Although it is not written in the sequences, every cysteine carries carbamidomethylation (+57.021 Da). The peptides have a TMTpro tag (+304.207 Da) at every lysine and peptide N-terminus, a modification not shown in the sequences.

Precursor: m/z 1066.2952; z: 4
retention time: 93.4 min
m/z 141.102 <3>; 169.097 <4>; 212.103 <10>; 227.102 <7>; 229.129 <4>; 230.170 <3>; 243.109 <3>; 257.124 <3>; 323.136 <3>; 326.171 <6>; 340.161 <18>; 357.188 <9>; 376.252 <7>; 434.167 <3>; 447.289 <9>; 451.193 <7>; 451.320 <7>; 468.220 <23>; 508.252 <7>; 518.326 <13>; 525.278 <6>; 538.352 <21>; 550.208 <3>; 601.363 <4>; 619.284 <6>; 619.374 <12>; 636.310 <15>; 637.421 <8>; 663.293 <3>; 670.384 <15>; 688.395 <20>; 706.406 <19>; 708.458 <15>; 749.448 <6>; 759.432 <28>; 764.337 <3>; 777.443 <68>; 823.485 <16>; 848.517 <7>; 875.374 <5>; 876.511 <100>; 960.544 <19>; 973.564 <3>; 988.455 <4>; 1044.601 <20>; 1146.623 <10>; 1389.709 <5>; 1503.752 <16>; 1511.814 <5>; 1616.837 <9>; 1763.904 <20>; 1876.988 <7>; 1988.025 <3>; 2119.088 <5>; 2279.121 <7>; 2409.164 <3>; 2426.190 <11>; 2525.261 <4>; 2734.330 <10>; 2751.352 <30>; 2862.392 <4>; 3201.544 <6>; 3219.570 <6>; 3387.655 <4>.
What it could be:
1) AAATSAVPAPNQQPEVFCNQIFINNEWHDAVSK (prob. 0.99)
Molecular formula: C177[13C]14H291N47[15N]4O57S
Explained intensity: 90%
Protein: Aldehyde dehydrogenase, mitochondrial (Aldh2, P11884)
Measured neutral mass: 4261.152 Da
Specificity: one end was not made by the enzyme
Residues whose order the peaks leave open: P10-Q13, P14-E15, N19-Q20, N25-E26
Matched peaks:
m/z 141.102 <3> "int(PA-CO)"; 169.097 <4> "int(PA)"; 212.103 <10> "int(PN)"; 227.102 <7> "int(PE)"; 229.129 <4> "int(QQ-CO)"; 230.170 <3> "unassigned"; 243.109 <3> "int(NQ)"; 257.124 <3> "int(QQ)"; 323.136 <3> "unassigned"; 326.171 <6> "int(PEV)"; 340.161 <18> "int(PNQ)"; 357.188 <9> "unassigned"; 376.252 <7> "b1"; 434.167 <3> "unassigned"; 447.289 <9> "b2"; 451.193 <7> "unassigned"; 451.320 <7> "y1"; 468.220 <23> "int(PNQQ)"; 508.252 <7> "int(PAPNQ)"; 518.326 <13> "b3"; 525.278 <6> "unassigned"; 538.352 <21> "y2"; 550.208 <3> "int(FCNQ)"; 601.363 <4> "b4-H2O"; 619.284 <6> "unassigned"; 619.374 <12> "b4"; 636.310 <15> "int(PAPNQQ)"; 637.421 <8> "y3"; 663.293 <3> "unassigned"; 670.384 <15> "unassigned"; 688.395 <20> "b5-H2O"; 706.406 <19> "b5"; 708.458 <15> "y4"; 749.448 <6> "a6"; 759.432 <28> "b6-H2O"; 764.337 <3> "unassigned"; 777.443 <68> "b6"; 823.485 <16> "y5"; 848.517 <7> "a7"; 875.374 <5> "unassigned"; 876.511 <100> "b7"; 960.544 <19> "y6"; 973.564 <3> "b8"; 988.455 <4> "unassigned"; 1044.601 <20> "b9"; 1146.623 <10> "y7"; 1389.709 <5> "y9"; 1503.752 <16> "y10"; 1511.814 <5> "b13"; 1616.837 <9> "y11"; 1763.904 <20> "y12"; 1876.988 <7> "y13"; 1988.025 <3> "y14-NH3"; 2119.088 <5> "y15"; 2279.121 <7> "y16"; 2409.164 <3> "y17-NH3"; 2426.190 <11> "y17"; 2525.261 <4> "y18"; 2734.330 <10> "y20-NH3"; 2751.352 <30> "y20"; 2862.392 <4> "y21-NH3"; 3201.544 <6> "y24-NH3"; 3219.570 <6> "unassigned"; 3387.655 <4> "unassigned".

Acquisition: Sample from Rattus norvegicus. Conditions of this sample: material: hippocampus; time: young adult (8 weeks old at start); tmt mix: ethanol gavage and water gavage rats; fraction: 1. Enzyme: trypsin. Instrument used: Q Exactive HF.